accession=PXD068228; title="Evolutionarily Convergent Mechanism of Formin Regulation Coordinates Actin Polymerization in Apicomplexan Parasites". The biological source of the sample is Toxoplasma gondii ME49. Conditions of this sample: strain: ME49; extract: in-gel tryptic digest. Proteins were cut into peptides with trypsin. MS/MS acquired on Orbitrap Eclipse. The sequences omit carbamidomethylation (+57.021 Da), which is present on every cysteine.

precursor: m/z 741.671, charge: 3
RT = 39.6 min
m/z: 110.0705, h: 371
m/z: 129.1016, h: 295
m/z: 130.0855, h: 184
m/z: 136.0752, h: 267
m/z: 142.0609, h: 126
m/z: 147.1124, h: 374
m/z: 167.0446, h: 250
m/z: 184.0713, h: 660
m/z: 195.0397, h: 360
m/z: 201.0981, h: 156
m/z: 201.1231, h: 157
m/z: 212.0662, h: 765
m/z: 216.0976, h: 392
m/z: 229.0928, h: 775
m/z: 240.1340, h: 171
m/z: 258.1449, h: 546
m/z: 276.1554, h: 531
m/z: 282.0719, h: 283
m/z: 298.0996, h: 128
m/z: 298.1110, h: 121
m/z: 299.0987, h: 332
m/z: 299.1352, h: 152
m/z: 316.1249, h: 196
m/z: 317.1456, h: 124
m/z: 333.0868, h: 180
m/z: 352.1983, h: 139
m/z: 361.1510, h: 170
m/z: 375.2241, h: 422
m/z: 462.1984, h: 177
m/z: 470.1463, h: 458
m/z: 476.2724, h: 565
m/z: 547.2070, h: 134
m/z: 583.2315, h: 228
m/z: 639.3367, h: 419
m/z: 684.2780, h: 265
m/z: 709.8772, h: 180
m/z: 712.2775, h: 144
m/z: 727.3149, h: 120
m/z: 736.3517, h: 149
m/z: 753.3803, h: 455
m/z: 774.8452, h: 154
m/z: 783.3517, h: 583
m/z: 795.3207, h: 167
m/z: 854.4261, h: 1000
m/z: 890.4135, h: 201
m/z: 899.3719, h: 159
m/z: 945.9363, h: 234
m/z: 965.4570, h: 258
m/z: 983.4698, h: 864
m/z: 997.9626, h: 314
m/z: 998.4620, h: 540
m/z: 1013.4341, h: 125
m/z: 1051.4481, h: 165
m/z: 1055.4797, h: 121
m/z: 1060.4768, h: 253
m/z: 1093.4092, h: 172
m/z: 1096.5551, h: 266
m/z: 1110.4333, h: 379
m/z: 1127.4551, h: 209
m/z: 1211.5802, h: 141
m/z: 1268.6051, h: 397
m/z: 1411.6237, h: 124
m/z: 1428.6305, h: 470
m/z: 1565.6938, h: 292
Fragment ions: 147.1124 -> y1 +K | 276.1554 -> y2 +E | 375.2241 -> y3 +V | 476.2724 -> y4 +T | 639.3367 -> y5 +Y | 753.3803 -> y6 +N | 854.4261 -> y7 +T | 983.4698 -> y8 +E | 1096.5551 -> y9 +I | 1211.5802 -> y10 +D | 1268.6051 -> y11 +G | 1428.6305 -> y12 +C | 1565.6938 -> y13 +H | 783.3517 -> y13^2+ | 890.4135 -> y15^2+ +TI | 997.9626 -> y17^2+ +SQ | 229.0928 -> b2 +NN | 316.1249 -> b3 +S | 1127.4551 -> b10 | 129.1016 -> y1-H2O | 130.0855 -> y1-NH3 | 258.1449 -> y2-H2O | 736.3517 -> y6-NH3 | 965.4570 -> y8-H2O | 945.9363 -> y16-NH3^2+ | 212.0662 -> b2-NH3 | 298.1110 -> b3-H2O | 299.0987 -> b3-NH3 | 1110.4333 -> b10-NH3 | 201.0981 -> a2 | 201.1231 -> internal TV | 216.0976 -> internal SQ | 298.0996 -> internal HC | 299.1352 -> internal SQT-H2O | 317.1456 -> internal SQT | 333.0868 -> internal CGD | 352.1983 -> internal TIH | 470.1463 -> internal HCGD | 110.0705 -> imm. H | 136.0752 -> imm. Y | 998.4620 -> y17^2+ iso1
Sequence: NNSQTIHCGDIETNYTVEK (prob. 0.99)
Modifications: only the fixed ones; Monoisotopic mass: 2221.9910 Da; Matched intensity: 76%; Cleavages seen: 16 of 18; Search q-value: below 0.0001; Organism: Toxoplasma gondii; Order not shown by the fragments: T5-I6